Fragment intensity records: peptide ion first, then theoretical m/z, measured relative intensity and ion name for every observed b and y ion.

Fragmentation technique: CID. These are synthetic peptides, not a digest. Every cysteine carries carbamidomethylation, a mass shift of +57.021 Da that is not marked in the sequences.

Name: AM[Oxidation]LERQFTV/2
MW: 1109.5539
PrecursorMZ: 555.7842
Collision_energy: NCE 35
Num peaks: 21
219.0798 12 b2
219.1339 12 y2
309.1574 1 b5(2+)
332.1638 2 b3
366.2024 2 y3
373.1867 1 b6(2+)
390.2060 1 y6(2+)
446.7209 8 b7(2+)
446.7480 8 y7(2+)
461.2065 4 b4
494.2609 2 y4
497.2448 100 b8(2+)
520.2657 1 y8(2+)
617.3076 3 b5
650.3621 4 y5
745.3661 6 b6
779.4046 4 y6
892.4346 40 b7
892.4887 40 y7
993.4822 3 b8
1039.5240 1 y8

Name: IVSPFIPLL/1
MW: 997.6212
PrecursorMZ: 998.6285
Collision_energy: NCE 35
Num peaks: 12
300.1918 1 b3
342.2387 5 y3
397.2445 3 b4
455.3228 4 y4
544.3130 11 b5
602.3912 2 y5
657.3970 82 b6
699.4440 22 y6
754.4498 38 b7
786.4760 20 y7
867.5339 100 b8
885.5444 44 y8

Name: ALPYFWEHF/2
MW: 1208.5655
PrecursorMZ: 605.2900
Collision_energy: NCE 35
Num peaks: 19
185.1284 1 b2
282.1812 1 b3
303.1452 1 y2
309.6372 1 y4(2+)
383.1714 1 y5(2+)
432.1878 1 y3
445.2445 1 b4
464.7030 1 y6(2+)
513.2294 100 y7(2+)
522.7505 3 b8(2+)
569.7715 1 y8(2+)
592.3130 1 b5
618.2671 2 y4
765.3355 1 y5
778.3923 1 b6
907.4349 1 b7
928.3988 1 y6
1025.4515 8 y7
1044.4938 1 b8

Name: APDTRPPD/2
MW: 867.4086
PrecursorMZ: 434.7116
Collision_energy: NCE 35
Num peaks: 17
169.0972 5 b2
231.0975 1 y2
271.1401 1 b5(2+)
284.1241 9 b3
319.6665 1 b6(2+)
328.1503 7 y3
350.6667 3 y6(2+)
368.1928 1 b7(2+)
385.1718 1 b4
399.1931 100 y7(2+)
484.2514 4 y4
541.2729 5 b5
585.2991 15 y5
638.3256 1 b6
700.3260 31 y6
735.3784 1 b7
797.3788 2 y7

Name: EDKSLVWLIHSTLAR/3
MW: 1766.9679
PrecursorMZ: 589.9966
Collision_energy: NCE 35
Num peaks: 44
175.1190 2 y1
180.1237 1 y3(2+)
187.0895 2 b3(2+)
230.6055 1 b4(2+)
245.0768 2 b2
246.1561 4 y2
274.1635 1 y5(2+)
287.1476 1 b5(2+)
336.6818 1 b6(2+)
342.6930 46 y6(2+)
359.2401 5 y3
373.1718 2 b3
399.2350 24 y7(2+)
429.7214 2 b7(2+)
455.7771 17 y8(2+)
460.2038 27 b4
460.2878 27 y4
486.2635 5 b8(2+)
542.8055 5 b9(2+)
547.3198 100 y5
573.2878 13 b5
598.3510 24 y10(2+)
611.3350 6 b10(2+)
654.8510 30 b11(2+)
654.8929 30 y11(2+)
672.3563 4 b6
684.3787 73 y6
698.4090 61 y12(2+)
705.3748 4 b12(2+)
761.9169 2 b13(2+)
762.4565 11 y13(2+)
797.4354 23 b14(2+)
797.4628 23 y7
819.9699 3 y14(2+)
858.4356 3 b7
910.5469 7 y8
971.5197 3 b8
1084.6038 3 b9
1096.6262 1 y9
1195.6946 1 y10
1221.6626 1 b10
1308.6947 1 b11
1308.7787 1 y11
1395.8107 1 y12

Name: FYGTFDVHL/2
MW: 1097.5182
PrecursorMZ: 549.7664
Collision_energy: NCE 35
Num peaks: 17
269.1608 3 y2
311.1390 29 b2
366.1898 1 y6(2+)
368.1605 15 b3
368.2292 15 y3
469.2082 7 b4
476.2322 4 y8(2+)
483.2562 8 y4
484.2191 8 b8(2+)
616.2766 2 b5
630.3246 15 y5
731.3035 12 b6
731.3723 12 y6
788.3937 100 y7
830.3719 1 b7
951.4570 3 y8
967.4308 1 b8

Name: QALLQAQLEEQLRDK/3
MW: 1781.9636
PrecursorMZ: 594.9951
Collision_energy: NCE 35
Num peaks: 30
200.1030 3 b2
262.1397 1 y2
313.1870 6 b3
330.1954 2 y5(2+)
394.7167 5 y6(2+)
418.2408 2 y3
426.2711 4 b4
459.2380 3 y7(2+)
515.7800 4 y8(2+)
531.3250 2 y4
554.3297 1 b5
579.8093 16 y9(2+)
615.3279 100 y10(2+)
625.3668 1 b6
659.3835 2 y5
679.3572 94 y11(2+)
735.8992 43 y12(2+)
753.4254 3 b7
761.4229 6 b13(2+)
788.4261 2 y6
792.4412 60 y13(2+)
818.9363 8 b14(2+)
827.9598 6 y14(2+)
866.5094 1 b8
917.4687 1 y7
995.5520 1 b9
1030.5527 1 y8
1124.5946 1 b10
1158.6113 1 y9
1229.6484 1 y10

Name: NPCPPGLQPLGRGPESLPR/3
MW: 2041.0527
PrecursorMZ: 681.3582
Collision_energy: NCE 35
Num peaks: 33
212.1030 1 b2
272.1717 1 y2
349.6952 1 y6(2+)
372.1336 8 b3
378.2060 1 y7(2+)
385.2558 1 y3
469.1864 1 b4
472.2878 1 y4
484.7672 2 y9(2+)
541.3093 1 y10(2+)
566.2391 1 b5
589.8356 5 y11(2+)
601.3304 1 y5
623.2606 1 b6
653.8649 2 y12(2+)
672.8457 1 b13(2+)
698.3832 1 y6
710.4070 1 y13(2+)
736.3447 1 b7
738.9177 2 y14(2+)
755.4046 1 y7
785.8934 1 b15(2+)
787.4441 15 y15(2+)
835.9705 100 y16(2+)
864.4033 1 b8
911.5057 1 y8
915.9858 12 y17(2+)
934.4778 1 b18(2+)
968.5272 1 y9
1074.5400 1 b10
1081.6113 1 y10
1131.5615 1 b11
1287.6626 1 b12

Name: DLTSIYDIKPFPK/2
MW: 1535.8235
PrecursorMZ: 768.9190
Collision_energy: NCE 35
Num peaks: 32
229.1183 3 b2
244.1656 6 y2
330.1660 3 b3
365.2365 1 y6(2+)
391.2340 2 y3
417.1980 2 b4
422.7500 1 y7(2+)
488.2867 25 y4
504.2816 4 y8(2+)
525.2793 1 b9(2+)
530.2820 4 b5
560.8237 5 y9(2+)
573.8057 1 b10(2+)
604.3397 15 y10(2+)
616.3817 22 y5
647.3399 1 b11(2+)
654.8635 37 y11(2+)
693.3454 4 b6
695.8663 1 b12(2+)
711.4056 15 y12(2+)
729.4658 34 y6
808.3723 7 b7
844.4927 30 y7
921.4564 9 b8
1007.5560 100 y8
1049.5514 1 b9
1120.6401 15 y9
1146.6041 1 b10
1207.6721 17 y10
1293.6725 8 b11
1308.7198 8 y11
1390.7253 1 b12